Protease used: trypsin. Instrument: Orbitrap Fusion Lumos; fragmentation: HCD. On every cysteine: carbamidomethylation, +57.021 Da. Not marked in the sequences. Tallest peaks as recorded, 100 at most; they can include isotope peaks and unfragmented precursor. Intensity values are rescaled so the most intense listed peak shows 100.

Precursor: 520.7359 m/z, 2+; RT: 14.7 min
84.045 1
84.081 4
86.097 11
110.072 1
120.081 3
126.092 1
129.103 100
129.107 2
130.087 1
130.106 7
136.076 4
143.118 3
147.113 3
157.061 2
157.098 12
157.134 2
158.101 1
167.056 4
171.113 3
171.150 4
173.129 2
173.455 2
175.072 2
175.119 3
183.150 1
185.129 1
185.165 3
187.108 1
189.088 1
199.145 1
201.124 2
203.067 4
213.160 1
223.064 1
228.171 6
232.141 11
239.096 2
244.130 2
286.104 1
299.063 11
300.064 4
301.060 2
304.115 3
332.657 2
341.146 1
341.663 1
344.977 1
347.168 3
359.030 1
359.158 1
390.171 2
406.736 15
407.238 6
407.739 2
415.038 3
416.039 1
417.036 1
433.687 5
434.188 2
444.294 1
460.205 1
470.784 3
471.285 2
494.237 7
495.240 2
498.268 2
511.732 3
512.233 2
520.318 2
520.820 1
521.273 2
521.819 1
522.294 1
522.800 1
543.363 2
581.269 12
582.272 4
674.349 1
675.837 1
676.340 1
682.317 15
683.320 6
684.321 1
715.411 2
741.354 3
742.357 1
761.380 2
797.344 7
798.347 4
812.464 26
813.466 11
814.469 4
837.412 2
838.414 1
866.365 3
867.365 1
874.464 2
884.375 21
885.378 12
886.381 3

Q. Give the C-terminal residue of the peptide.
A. Arginine, R.

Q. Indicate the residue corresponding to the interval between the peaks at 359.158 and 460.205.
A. The step is 101.047; threonine (T) has residue mass 101.048 and matches it.

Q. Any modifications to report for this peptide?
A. Negative.

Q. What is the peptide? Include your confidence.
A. GVSDTSFDGR (very strong)

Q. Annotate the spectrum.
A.
a2+	129.103
y8+	884.375
y6+	682.317
y5+	581.269
y8+ 13C	885.378
b2+	157.098
y2+	232.141
a2+ 13C	130.106
y7+	797.344
y4+	494.237
y6+ 13C	683.320
y8-H2O++	433.687
int(SD)	203.067
y5+ 13C	582.272
y7+ 13C	798.347
F immonium	120.081
y1+	175.119
y8+ 13C2	886.381
parent-H2O++	511.732
y3+	347.168
int(SDT)	304.115
b3+	244.130
y8-H2O++ 13C	434.188
int(SD-CO)	175.072
parent-H2O++ 13C	512.233
y4+ 13C	495.240
y6-H2O++	332.657
y7-H2O++	390.171
int(VS)	187.108
y6++	341.663
y6+ 13C2	684.321
b5+	460.205
b2+ 13C	158.101
int(SDT-H2O)	286.104
b4+	359.158
int(TS)	189.088
b4-H2O+	341.146